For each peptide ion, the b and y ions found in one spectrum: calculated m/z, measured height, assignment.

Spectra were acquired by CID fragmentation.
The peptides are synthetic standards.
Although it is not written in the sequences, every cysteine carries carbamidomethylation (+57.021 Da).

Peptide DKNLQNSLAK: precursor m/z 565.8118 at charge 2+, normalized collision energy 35
218.150	78	y2
244.129	155	b2
331.234	33	y3
357.182	22	b6(2+)
358.172	100	b3
418.266	100	y4
471.256	78	b4
508.298	699	y9(2+)
532.309	233	y5
599.315	44	b5
660.367	400	y6
713.358	44	b6
773.452	522	y7
800.390	22	b7
887.495	999	y8
913.474	89	b8
984.511	178	b9

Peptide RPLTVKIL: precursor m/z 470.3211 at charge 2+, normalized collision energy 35
245.186	160	y2
254.161	20	b2
348.232	40	b6(2+)
367.245	10	b3
373.281	30	y3
392.271	10	y7(2+)
404.774	999	b7(2+)
567.361	200	b5
695.456	480	b6
783.534	20	y7
808.540	20	b7

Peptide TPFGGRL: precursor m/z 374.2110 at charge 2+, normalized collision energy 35
199.108	200	b2
275.161	390	y5(2+)
308.664	40	b6(2+)
323.687	999	y6(2+)
345.224	70	y3
346.176	120	b3
402.246	370	y4
403.198	80	b4
549.314	649	y5
646.367	40	y6

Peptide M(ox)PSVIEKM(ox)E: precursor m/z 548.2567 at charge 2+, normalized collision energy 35
245.095	470	b2
295.096	411	y2
332.127	118	b3
423.191	411	y3
426.213	118	y7(2+)
431.196	353	b4
474.730	823	b8(2+)
552.233	176	y4
665.317	999	y5
673.323	235	b6
764.386	470	y6
801.417	470	b7
851.418	470	y7
948.453	118	b8

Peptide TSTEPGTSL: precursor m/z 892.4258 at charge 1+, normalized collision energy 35
474.256	999	y5
573.251	20	b6
603.298	40	y6
674.299	130	b7
704.346	30	y7
761.331	170	b8